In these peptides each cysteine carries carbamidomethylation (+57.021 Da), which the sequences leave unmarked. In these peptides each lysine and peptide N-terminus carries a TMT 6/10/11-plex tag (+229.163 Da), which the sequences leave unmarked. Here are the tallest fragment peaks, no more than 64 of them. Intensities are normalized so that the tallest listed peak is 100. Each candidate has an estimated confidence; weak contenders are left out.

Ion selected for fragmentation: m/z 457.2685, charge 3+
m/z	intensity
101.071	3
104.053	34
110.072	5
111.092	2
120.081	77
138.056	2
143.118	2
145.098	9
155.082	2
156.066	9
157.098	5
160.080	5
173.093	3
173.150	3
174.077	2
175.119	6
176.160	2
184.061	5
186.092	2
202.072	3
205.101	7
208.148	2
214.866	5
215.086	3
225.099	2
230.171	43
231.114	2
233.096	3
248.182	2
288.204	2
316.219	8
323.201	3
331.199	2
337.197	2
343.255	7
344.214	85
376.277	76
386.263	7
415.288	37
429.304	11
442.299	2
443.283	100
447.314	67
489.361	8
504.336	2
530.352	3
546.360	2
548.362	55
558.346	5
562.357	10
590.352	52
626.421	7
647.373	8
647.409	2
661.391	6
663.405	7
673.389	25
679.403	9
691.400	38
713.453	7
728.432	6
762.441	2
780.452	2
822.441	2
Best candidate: NVFTMTAK (near certain, 99%)
Monoisotopic mass: 1368.7841 Da
Explained intensity: 85%
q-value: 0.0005
Source protein: Small ribosomal subunit protein uS5m (MRPS5, P82675)
Position in protein: 227-234
Organism: Homo sapiens
Observed mass: 1368.784 Da
Fragment matches:
* 104.053 = immonium M
* 120.081 = immonium F
* 145.098 = int. TA-CO
* 155.082 = int. TA-H2O
* 173.093 = int. TA
* 205.101 = int. TM-CO
* 215.086 = int. TM-H2O
* 230.171 = whole tag
* 233.096 = int. TM
* 316.219 = a1
* 331.199 = y4-H2O²⁺
* 344.214 = b1
* 376.277 = y1
* 415.288 = a2
* 429.304 = y2-H2O
* 443.283 = b2
* 447.314 = y2
* 530.352 = y3-H2O
* 548.362 = y3
* 562.357 = a3
* 590.352 = b3
* 661.391 = y4-H2O
* 663.405 = a4
* 673.389 = b4-H2O
* 679.403 = y4
* 691.400 = b4
* 762.441 = y5-H2O
* 780.452 = y5
* 822.441 = b5

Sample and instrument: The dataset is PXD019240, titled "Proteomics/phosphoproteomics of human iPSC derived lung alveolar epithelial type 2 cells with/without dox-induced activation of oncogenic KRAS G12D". The sample was prepared from Homo sapiens. The sample: strain: iPSC line with NKX2-1 GFP and SFTPC tdTomato reporters; material: iPSC-derived alveolar epithelial type 2 cells; genotype: doxycycline-inducible KRAS G12D in AAVS1; extract: whole proteome; tmt mix: doxycycline vs vehicle. The proteins had been digested by trypsin. The instrument was Q Exactive HF-X. Processing: isotope clusters collapsed and converted to charge 1; other peaks left as measured.